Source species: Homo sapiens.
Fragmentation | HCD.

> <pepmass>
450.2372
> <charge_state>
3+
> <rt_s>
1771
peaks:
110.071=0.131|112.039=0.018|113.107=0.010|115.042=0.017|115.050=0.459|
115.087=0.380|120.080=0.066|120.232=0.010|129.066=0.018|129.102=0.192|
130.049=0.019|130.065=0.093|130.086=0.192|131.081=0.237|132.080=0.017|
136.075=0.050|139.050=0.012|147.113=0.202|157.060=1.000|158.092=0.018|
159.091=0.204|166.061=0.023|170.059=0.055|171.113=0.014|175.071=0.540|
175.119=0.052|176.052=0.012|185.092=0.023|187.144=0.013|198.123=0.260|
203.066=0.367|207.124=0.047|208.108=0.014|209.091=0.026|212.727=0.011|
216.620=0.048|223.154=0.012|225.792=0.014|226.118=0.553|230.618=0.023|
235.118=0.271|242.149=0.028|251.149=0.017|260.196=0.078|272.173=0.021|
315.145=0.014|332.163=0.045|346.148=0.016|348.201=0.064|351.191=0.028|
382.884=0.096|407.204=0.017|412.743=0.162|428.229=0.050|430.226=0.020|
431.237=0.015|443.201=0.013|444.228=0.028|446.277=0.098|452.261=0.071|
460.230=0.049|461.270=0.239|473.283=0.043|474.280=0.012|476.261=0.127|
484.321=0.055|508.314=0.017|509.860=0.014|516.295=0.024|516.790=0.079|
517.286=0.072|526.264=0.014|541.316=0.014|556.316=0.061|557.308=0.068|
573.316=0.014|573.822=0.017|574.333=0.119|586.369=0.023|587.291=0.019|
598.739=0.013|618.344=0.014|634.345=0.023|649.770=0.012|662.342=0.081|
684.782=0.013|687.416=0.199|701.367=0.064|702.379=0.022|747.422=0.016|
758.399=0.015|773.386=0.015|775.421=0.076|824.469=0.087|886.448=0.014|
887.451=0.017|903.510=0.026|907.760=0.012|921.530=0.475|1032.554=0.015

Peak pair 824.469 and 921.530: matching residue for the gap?
They sit 97.061 apart, and that matches proline (P) (residue mass 97.053).

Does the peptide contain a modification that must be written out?
Modifications to report: none.

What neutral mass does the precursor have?
1347.690 Da [(m/z − 1.00728) × 3].

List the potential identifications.
SDPQPHIQWLK
Probability: 99%

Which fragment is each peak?
110.071: H immonium
129.102: y1-H2O+
130.086: y1-NH3+
147.113: y1+
159.091: W immonium
175.071: a2+
203.066: b2+
260.196: y2+
348.201: int PHI
382.884: y9+++
412.743: y6++
428.229: int IQW
444.228: precursor-H2O+++
446.277: y3+
460.230: int PQPH
461.270: y7++
476.261: int QPHI
516.790: y8-NH3++
541.316: int IQWL
557.308: y4-NH3+
573.316: int PQPHI
573.822: y9++
574.333: y4+
662.342: int PHIQW
687.416: y5+
701.367: int PQPHIQ
775.421: int PHIQWL
824.469: y6+
921.530: y7+
1032.554: y8-NH3+